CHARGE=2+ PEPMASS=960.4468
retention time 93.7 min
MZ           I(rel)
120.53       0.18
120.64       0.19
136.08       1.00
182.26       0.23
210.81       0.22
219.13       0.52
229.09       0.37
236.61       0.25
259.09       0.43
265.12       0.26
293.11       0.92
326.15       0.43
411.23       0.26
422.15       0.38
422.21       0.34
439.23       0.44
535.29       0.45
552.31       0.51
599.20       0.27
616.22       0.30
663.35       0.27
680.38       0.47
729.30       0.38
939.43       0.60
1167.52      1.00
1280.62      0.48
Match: NNPLLQQDEDIYEESL
How sure: high, 99%
Modified residues: none; Elemental formula: C82H126N20O33; Monoisotopic mass: 1918.8796 Da; Mass error: -0.3 ppm; Matched intensity: 71%; Backbone bonds with an ion: 8 of 15; Protein match: DNA repair protein recA homolog 1, chloroplastic (KIW84_044152, A0A9D5AQ07); Taxon: Pisum sativum; Precursor neutral mass: 1918.879 Da
Explained peaks: [(136.08, "Y immonium"), (219.13, "y2"), (229.09, "b2"), (259.09, "internal-EE"), (293.11, "internal-YE"), (326.15, "b3"), (411.23, "a4"), (422.21, "b4-NH3"), (439.23, "b4"), (535.29, "b5-NH3"), (552.31, "b5"), (663.35, "b6-NH3"), (680.38, "b6"), (1167.52, "b10"), (1280.62, "b11")]

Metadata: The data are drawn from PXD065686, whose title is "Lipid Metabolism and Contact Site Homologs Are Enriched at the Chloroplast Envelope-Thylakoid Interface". This one is from Lathyrus oleraceus. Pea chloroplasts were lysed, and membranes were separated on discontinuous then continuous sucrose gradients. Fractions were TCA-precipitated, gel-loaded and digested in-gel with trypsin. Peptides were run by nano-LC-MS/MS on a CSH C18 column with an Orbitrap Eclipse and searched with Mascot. Recorded for this sample: material: chloroplast membrane fraction; extract: sucrose gradient membrane fraction, in-gel tryptic digest. Cleaved with trypsin. Instrument of acquisition: Orbitrap Eclipse.